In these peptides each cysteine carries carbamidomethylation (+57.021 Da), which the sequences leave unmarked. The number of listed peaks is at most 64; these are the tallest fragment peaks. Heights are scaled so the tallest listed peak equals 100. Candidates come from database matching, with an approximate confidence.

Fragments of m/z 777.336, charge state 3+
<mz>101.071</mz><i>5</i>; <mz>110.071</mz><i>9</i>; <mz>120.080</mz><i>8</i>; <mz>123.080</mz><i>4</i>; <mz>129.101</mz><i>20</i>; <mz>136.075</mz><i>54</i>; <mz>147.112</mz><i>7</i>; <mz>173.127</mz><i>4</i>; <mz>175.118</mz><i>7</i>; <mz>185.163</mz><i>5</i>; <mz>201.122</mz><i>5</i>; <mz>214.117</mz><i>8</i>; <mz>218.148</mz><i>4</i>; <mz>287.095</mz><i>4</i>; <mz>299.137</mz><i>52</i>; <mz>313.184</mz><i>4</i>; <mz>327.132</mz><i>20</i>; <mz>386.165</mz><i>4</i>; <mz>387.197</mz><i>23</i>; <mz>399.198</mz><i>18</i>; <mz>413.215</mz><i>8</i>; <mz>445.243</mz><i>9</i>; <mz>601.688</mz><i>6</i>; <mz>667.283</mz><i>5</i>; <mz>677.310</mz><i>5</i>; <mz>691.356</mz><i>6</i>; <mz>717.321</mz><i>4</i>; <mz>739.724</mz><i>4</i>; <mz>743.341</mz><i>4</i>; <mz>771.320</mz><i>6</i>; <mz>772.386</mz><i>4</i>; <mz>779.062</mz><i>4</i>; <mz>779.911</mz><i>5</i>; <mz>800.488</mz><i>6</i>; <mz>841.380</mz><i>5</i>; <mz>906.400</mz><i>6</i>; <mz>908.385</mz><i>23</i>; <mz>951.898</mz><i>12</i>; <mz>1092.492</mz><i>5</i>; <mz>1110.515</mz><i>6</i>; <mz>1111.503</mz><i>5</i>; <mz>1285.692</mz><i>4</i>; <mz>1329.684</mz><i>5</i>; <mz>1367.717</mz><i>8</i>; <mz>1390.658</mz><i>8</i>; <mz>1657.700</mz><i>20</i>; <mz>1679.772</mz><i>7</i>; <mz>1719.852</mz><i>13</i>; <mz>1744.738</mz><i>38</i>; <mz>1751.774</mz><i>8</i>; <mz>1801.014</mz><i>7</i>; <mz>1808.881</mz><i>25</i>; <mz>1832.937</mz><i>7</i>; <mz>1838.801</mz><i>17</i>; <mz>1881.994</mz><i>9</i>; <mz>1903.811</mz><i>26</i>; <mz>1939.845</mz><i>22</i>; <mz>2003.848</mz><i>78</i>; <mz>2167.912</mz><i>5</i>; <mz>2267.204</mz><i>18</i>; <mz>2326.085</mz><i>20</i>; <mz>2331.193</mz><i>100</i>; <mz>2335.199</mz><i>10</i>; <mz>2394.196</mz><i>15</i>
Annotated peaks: none
Plausible peptides: no confident match
Precursor neutral mass: 2328.986 Da

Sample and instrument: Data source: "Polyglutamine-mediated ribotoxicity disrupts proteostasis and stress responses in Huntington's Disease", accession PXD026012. The study covers Homo sapiens and Mus musculus. The study asks how polyglutamine-expanded huntingtin disrupts translation, leading to ribosome pausing, collisions and eIF5A depletion in Huntington's disease models. Proteomics was done on isolated polysomes, including RNase-digested polysomes, and on detergent-resistant aggregate fractions from HD mouse brain and cultured cells. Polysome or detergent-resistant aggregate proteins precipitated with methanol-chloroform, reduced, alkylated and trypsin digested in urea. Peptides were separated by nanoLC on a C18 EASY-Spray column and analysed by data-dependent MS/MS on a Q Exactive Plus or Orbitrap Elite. The sample: method: HCD, Orbitrap MS/MS peak list (MaxQuant). The digesting enzyme was trypsin. Where isotope peaks gave a fragment's charge, it was converted to its singly charged m/z.